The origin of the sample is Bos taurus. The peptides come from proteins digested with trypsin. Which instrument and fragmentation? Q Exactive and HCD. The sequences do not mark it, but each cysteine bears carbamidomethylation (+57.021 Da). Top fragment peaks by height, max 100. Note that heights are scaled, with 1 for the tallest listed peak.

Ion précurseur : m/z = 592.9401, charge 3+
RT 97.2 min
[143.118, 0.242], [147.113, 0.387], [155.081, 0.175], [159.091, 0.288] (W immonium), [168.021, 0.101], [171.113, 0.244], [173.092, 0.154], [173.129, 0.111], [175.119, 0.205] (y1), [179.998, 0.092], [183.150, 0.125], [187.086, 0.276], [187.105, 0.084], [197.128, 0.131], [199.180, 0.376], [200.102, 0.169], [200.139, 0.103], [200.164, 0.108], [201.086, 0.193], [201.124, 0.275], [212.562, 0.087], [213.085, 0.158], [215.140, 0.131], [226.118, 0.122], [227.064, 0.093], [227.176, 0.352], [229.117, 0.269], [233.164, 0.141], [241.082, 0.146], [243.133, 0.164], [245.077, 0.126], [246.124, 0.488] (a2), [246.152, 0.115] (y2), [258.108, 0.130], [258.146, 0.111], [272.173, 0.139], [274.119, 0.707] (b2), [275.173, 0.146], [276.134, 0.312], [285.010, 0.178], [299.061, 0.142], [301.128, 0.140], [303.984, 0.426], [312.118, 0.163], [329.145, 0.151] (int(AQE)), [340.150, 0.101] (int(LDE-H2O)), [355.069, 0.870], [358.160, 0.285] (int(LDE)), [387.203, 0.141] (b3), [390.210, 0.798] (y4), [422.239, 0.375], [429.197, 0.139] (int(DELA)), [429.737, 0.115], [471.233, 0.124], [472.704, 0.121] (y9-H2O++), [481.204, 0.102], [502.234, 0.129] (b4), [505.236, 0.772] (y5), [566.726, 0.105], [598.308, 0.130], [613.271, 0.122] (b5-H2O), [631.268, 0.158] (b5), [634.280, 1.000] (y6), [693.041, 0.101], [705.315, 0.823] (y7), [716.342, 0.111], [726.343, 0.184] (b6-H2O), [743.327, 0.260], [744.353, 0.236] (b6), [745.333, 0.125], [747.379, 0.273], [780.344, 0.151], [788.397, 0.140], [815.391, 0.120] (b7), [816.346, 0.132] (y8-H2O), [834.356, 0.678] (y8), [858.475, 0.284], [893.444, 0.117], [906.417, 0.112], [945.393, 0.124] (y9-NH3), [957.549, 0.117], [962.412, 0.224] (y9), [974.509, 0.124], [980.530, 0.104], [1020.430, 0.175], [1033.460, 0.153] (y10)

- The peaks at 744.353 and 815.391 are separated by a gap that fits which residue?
  The spacing comes out at 71.038. That corresponds to alanine (A), residue mass 71.037.

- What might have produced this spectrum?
  SWLDELAQEAEDGSAR
ID confidence: almost certain

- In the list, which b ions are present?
  b2, b3, b4, b5, b6 and b7.

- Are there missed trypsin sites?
  None present.

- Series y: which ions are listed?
  y1, y2, y4, y5, y6, y7, y8, y9 and y10.